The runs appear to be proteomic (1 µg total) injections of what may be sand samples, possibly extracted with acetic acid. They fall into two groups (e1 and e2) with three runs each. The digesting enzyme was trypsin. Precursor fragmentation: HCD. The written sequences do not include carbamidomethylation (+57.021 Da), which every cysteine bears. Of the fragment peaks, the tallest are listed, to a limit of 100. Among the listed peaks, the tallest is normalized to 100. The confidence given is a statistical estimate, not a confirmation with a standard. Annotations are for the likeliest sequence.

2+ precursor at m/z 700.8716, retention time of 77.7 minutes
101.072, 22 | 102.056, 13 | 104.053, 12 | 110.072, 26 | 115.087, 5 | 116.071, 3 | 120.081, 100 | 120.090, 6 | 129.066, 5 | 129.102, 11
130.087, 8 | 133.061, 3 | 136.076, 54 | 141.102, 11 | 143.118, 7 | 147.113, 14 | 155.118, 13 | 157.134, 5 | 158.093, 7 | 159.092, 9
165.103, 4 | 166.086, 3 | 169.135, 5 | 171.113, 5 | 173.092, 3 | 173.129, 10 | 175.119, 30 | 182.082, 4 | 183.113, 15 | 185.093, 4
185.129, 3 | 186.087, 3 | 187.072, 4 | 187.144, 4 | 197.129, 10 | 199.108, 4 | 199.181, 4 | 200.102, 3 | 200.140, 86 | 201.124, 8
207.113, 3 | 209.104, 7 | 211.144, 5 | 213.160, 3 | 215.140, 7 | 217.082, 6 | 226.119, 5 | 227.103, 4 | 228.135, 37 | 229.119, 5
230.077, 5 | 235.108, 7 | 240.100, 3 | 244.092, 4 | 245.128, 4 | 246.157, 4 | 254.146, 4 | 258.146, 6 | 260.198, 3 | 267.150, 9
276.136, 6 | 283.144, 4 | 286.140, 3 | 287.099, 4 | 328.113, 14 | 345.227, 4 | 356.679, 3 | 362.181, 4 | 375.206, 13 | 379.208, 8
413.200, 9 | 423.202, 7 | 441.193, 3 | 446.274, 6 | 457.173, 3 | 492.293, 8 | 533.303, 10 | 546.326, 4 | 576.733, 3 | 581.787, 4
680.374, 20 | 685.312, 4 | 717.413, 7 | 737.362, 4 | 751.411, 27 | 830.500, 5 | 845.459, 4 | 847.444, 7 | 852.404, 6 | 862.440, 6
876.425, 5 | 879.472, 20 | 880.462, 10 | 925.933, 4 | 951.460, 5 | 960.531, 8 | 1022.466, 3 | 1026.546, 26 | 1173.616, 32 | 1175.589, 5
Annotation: imm. Q at 101.07, imm. F at 120.08, int(LA-CO) at 157.13, y1-NH3 at 158.09, int(SL-CO) at 173.13, y1 at 175.12, int(SL-H2O) at 183.11, int(LA) at 185.13, int(QA) at 200.10, a2 at 200.14, int(SL) at 201.12, int(FS-CO) at 207.11, b2 at 228.14, int(FS) at 235.11, y2 at 246.16, int(FQ) at 276.14, b3 at 375.21, int(FFQ) at 423.20, y4 at 446.27, y5 at 533.30, y6 at 680.37, y7 at 751.41, y8-NH3 at 862.44, y8 at 879.47, y9 at 1026.55, y10 at 1173.62
Proposed peptides: {"NIFFQAFSSLAR": 0.99}
Modifications: none
Molecular formula: C66H97N17O17
Mass error: +2.7 ppm
Bonds covered: 9 of 11
Neutral mass: 1399.729 Da